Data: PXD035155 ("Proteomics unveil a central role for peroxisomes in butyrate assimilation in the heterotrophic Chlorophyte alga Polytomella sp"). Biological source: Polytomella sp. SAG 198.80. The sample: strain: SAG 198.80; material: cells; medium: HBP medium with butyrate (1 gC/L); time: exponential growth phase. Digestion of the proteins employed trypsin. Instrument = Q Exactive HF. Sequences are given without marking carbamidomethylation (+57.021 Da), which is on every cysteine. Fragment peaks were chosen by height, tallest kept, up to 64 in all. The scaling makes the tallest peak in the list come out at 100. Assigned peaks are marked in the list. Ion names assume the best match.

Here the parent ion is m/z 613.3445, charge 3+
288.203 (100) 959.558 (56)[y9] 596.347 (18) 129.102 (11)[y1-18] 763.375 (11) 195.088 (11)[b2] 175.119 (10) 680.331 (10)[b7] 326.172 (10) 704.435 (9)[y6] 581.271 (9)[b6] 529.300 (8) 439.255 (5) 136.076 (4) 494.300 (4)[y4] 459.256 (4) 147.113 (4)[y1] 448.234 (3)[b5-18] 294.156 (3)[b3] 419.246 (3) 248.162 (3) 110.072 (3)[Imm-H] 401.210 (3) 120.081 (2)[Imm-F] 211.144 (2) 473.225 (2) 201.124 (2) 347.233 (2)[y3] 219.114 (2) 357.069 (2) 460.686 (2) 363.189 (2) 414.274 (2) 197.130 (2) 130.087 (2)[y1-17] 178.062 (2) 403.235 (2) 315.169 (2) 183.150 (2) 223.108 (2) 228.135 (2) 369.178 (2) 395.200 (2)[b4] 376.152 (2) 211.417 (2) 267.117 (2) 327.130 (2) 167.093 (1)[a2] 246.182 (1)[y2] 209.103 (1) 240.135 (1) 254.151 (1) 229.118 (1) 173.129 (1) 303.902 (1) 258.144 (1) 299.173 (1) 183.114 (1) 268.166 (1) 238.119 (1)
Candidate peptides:
- GHVTADVAKPGTPIFTVK, probability 99%
Protein: SNU114 homolog (PPAR00522_LOCUS5421, A0A7S0YGH6); Position in protein: 439-456; Neutral mass: 1837.012 Da; Residues the ladder does not order: G1-H2, A5-D6, A8-K9, P10-T12, P13-I14